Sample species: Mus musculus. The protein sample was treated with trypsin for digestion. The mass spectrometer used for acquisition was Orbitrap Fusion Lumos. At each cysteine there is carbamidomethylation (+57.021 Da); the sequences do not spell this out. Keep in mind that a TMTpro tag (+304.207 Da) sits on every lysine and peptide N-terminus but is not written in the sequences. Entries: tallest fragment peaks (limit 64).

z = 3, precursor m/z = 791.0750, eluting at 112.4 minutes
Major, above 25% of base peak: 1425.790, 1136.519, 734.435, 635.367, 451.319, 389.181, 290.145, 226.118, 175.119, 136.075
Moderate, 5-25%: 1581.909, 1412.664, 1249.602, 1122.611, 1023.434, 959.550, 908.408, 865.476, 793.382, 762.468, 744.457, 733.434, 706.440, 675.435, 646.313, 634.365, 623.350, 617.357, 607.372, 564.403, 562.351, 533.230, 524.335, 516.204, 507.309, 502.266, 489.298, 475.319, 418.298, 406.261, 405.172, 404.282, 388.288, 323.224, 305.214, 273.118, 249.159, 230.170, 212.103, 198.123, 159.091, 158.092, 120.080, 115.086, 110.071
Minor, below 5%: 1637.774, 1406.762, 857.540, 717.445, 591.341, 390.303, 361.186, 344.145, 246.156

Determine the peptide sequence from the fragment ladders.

At charge 3+, a precursor m/z of 791.0750 gives a neutral mass of 2370.203 Da.

The y series goes from the C-terminus, and its starting value is water plus a proton (19.018):
y1 175.119: +156.101 = R
y2 290.145: +115.026 = D
y3 405.172: +115.027 = maybe D
y4 533.230: +128.058 = Q
y5 646.313: +113.083 = L/I
y6 793.382: +147.069 = F
y7 908.408: +115.026 = D
y8 1023.434: +115.026 = D
y9 1136.519: +113.085 = L/I
y10 1249.602: +113.083 = L/I
y11 1412.664: +163.062 = Y
y13 1637.774: +225.110 = a gap, perhaps P + Q
MH+ minus the last y ion: 733.44 = an unread stretch

The b ladder begins at 1.007 (a proton) and is read from the N-terminus:
b1 406.261: +405.254 = T with the terminal +304.21
b2 507.309: +101.048 = T
b3 635.367: +128.058 = Q
b4 734.435: +99.068 = V
b6 959.550: +225.115 = a gap, perhaps P + Q
b7 1122.611: +163.061 = Y

That gives TTQV[gap 225.115]YLLDDFLQ[gap 115.027]DR; these steps do not settle the rest. Read L as L or I.

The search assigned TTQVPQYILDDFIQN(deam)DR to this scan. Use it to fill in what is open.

The gap of 225.115 is PQ, calculated 225.111.
The gap of 115.027 is N(deam), calculated 115.027.
Peptide mass: 2370.203 Da (calculated).

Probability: 0.99
Peaks accounted for:
b3+	635.367
y2+	290.145
b4+	734.435
internal PQ	226.118
y1+	175.119
y9+	1136.519
immonium Y	136.075
internal PQY	389.181
y7+	908.408
a4+	706.440
y6+	793.382
y3+	405.172
y8+	1023.434
b2+	507.309
b6+	959.550
b1+	406.261
a3+	607.372
b3-H2O+	617.357
cleaved tag	305.214
immonium F	120.080
y11+	1412.664
y10+	1249.602
internal PQ-CO	198.123
b7+	1122.611
y4+	533.230
b2-H2O+	489.298
y5+	646.313
y4-NH3+	516.204
y2-NH3+	273.118
y1-NH3+	158.092
internal PQYI	502.266
internal LDD	344.145
y13+	1637.774